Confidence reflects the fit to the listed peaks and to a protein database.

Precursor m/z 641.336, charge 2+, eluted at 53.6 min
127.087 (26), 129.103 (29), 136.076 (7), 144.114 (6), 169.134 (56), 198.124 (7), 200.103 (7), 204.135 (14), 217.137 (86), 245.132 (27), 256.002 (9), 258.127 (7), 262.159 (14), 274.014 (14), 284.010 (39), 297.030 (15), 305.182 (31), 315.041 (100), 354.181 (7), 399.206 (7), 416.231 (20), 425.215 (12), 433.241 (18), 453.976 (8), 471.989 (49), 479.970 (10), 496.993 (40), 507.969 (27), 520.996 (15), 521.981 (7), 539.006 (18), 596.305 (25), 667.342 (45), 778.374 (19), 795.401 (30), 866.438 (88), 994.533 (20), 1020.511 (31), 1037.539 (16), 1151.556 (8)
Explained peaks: [(129.103, "y1-H2O"), (136.076, "imm Y"), (200.103, "AQ internal"), (204.135, "y2"), (217.137, "a2"), (245.132, "b2"), (305.182, "y3"), (399.206, "b3-NH3"), (416.231, "b3"), (425.215, "b7(2+)"), (433.241, "y4"), (596.305, "y5"), (667.342, "y6"), (778.374, "y7-NH3"), (795.401, "y7"), (866.438, "y8"), (1020.511, "y9-NH3"), (1037.539, "y9"), (1151.556, "y10-NH3")]
Interpretation: IMK(carb)AQAYQTGK [fairly confident] or (carb)-IMKAQAYQTGK [doubtful]
Localization is not certain.
Formula: C55H92N16O17S
Share of listed intensity explained: 51%
Bond coverage: 8 of 10
Stretches of unproven order: I1-M2, G10-K11

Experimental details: The analysed material came from Homo sapiens. Experimental condition: strain: HEK293T; material: cells; method: Q Exactive, data-dependent MS/MS. Protease used: trypsin. These are HCD spectra.